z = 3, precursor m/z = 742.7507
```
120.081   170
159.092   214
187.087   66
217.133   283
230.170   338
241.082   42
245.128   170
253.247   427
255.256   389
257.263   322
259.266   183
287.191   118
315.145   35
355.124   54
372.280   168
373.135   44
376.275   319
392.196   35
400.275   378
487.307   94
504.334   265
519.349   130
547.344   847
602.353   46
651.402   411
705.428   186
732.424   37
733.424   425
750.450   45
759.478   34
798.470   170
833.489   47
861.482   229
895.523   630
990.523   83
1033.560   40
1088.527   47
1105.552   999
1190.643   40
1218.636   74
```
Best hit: (tmt)-GIFWQEDIIPFFQK(tmt) - very high, 99%
PTMs: a TMT 6/10/11-plex tag on the N-terminus and a TMT 6/10/11-plex tag on K14
Molecular formula: C104[13C]8H162N20[15N]2O25
Calculated mass: 2225.2291 Da
Precursor error: +0.5 ppm
Bond coverage: 13 of 13
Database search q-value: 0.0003
Species: Pisum sativum
Assigned peaks:
- immonium F, 120.08
- immonium W, 159.09
- PF-28 internal, 217.13
- cleaved tag, 230.17
- PF internal, 245.13
- b1, 287.19
- WQ internal, 315.15
- QED-18 internal, 355.12
- a2, 372.28
- QED internal, 373.14
- y1, 376.28
- PFF internal, 392.20
- b2, 400.28
- y2-17, 487.31
- y2, 504.33
- a3, 519.35
- b3, 547.34
- y3, 651.40
- a4, 705.43
- b4, 733.42
- y4, 798.47
- a5, 833.49
- b5, 861.48
- y5, 895.52
- b6, 990.52
- b7-17, 1088.53
- b7, 1105.55
- a8, 1190.64
- b8, 1218.64

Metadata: Sample: Lathyrus oleraceus subsp. oleraceus. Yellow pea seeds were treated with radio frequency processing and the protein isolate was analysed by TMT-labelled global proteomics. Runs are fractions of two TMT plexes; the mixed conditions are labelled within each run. The sample: material: seed protein isolate. The peptides come from proteins digested with trypsin. Data were collected on Q Exactive.